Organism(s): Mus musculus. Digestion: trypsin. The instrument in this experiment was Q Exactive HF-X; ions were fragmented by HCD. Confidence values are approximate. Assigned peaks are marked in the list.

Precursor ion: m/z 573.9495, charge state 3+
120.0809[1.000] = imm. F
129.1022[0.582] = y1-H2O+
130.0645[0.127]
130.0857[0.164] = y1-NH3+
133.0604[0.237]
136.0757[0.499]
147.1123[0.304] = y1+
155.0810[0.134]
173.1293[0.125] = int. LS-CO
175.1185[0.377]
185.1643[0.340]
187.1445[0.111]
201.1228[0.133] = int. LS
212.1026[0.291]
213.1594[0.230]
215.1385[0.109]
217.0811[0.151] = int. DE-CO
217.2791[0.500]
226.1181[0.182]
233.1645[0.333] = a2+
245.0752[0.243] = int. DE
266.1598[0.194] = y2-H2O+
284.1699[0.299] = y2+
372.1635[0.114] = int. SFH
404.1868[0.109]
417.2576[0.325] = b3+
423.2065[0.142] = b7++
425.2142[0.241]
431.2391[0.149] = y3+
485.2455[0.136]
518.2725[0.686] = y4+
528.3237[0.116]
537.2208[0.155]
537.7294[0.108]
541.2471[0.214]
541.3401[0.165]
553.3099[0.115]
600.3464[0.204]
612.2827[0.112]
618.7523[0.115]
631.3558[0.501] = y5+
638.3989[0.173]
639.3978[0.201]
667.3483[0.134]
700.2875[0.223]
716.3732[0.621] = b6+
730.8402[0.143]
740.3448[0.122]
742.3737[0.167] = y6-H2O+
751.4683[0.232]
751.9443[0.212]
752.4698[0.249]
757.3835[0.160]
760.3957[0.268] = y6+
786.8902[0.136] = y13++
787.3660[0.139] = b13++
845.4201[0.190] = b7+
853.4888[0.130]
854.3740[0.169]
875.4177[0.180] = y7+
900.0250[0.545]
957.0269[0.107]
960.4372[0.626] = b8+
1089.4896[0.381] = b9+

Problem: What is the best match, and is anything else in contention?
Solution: FLRPSDEDELSFHK - high, 99%

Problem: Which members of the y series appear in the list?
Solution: y1, y2, y3, y4, y5, y6, y7 and y13.

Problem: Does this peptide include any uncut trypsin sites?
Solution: There are none.

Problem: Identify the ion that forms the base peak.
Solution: Peak at m/z 120.0809, assigned imm. F: the immonium ion of phenylalanine.

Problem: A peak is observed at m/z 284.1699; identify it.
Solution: m/z 284.1699 is y2+: the last 2 residues (HK), charge 1+.